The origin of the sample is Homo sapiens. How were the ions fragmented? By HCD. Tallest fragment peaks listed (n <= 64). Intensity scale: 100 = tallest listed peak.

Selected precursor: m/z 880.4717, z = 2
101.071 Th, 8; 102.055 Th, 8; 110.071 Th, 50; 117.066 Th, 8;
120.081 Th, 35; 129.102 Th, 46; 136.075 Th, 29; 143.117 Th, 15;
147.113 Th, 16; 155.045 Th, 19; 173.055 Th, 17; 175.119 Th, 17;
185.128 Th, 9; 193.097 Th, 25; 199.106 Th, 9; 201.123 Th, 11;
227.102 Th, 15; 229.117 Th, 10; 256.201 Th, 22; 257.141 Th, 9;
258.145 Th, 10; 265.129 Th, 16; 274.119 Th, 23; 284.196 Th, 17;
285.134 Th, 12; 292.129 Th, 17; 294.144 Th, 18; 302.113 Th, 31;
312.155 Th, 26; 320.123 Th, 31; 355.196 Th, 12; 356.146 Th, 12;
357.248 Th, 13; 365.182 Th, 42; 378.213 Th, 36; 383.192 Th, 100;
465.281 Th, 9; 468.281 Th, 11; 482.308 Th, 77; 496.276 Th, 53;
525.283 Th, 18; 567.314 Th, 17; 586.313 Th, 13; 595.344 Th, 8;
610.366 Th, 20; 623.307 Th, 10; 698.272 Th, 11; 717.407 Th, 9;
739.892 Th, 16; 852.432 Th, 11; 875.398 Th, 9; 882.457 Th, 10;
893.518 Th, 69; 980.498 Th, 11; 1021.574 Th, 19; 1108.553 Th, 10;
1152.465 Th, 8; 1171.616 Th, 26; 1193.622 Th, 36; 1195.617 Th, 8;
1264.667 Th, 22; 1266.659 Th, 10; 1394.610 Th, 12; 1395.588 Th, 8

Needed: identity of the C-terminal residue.
Arginine, symbol R.

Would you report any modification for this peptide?
Yes, the peptide bears cyclisation to pyroglutamate on the N-terminus.

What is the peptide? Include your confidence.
{"[Gln->pyro-Glu]-QVTALAGDQPSVQPPLR": "very high"}

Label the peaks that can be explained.
101.071 is Imm-Q | 173.055 is int. GD | 175.119 is y1 | 185.128 is int. AL | 193.097 is b2-H2O | 201.123 is int. VT | 294.144 is b3-H2O | 312.155 is b3 | 355.196 is a4 | 365.182 is b4-H2O | 383.192 is b4 | 465.281 is y4-NH3 | 468.281 is a5 | 482.308 is y4 | 496.276 is b5 | 567.314 is b6 | 610.366 is y5 | 893.518 is y8 | 1021.574 is y9 | 1193.622 is y11 | 1264.667 is y12

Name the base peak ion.
The signal at m/z 383.192 is annotated b4: the first 4 residues (QVTA), charge 1+.

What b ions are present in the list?
b3, b4, b5 and b6.